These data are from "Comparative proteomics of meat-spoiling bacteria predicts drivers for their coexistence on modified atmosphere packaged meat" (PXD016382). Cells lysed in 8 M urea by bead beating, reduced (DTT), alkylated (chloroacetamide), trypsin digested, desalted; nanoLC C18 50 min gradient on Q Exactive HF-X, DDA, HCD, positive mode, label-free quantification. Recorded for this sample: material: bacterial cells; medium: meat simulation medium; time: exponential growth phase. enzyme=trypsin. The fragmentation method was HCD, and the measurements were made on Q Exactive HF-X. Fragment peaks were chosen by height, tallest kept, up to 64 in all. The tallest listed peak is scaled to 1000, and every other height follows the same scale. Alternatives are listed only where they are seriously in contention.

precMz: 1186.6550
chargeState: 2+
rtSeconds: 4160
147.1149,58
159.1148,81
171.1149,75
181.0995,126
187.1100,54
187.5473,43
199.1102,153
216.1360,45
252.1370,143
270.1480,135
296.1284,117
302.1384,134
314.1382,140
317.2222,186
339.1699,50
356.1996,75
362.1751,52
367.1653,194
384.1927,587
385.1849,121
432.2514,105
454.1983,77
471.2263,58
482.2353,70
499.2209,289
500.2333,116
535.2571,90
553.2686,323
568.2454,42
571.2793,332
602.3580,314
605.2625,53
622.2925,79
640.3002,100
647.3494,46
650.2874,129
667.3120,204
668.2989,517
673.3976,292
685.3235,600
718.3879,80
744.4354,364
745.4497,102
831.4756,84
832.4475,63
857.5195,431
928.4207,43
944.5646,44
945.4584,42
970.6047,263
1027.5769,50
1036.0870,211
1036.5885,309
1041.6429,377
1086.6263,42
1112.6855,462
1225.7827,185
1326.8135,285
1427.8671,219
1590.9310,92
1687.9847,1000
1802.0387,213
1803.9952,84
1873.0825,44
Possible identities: {"SVDPTANPYTTLAAILAAGLDGIK": "very high"}
Intensity explained: 80%
Cleavages seen: 17 of 23
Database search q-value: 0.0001
Protein match: Glutamine synthetase (glnA, A0A9Q3XSG2)
Taxon: Leuconostoc gasicomitatum
Order taken from the database: S1-V2, P4-A6, T11-L12, G19-L20, G22-I23
Fragment annotation:
1687.9847  y17+
685.3235  b7+
384.1927  internal PTAN
668.2989  b7-NH3+
1112.6855  y12+
857.5195  y9+
1041.6429  y11+
744.4354  y8+
571.2793  b6+
553.2686  b6-H2O+
602.3580  y6+
1036.5885  y21++ isotope
673.3976  y7+
1326.8135  y14+
970.6047  y10+
1427.8671  y15+
1802.0387  y18+
1036.0870  y21++
667.3120  b7-H2O+
317.2222  y3+
199.1102  internal PT
252.1370  internal PTA-H2O
314.1382  internal DPT
270.1480  internal PTA
302.1384  b3+
181.0995  internal PT-H2O
296.1284  internal DPT-H2O
432.2514  y4+
1590.9310  y16+
159.1148  a2+
171.1149  internal GL
482.2353  b5-H2O+
147.1149  y1+
187.1100  b2+
362.1751  internal PYT
1027.5769  y21-NH3++
647.3494  internal PYTTLA
928.4207  b9-NH3+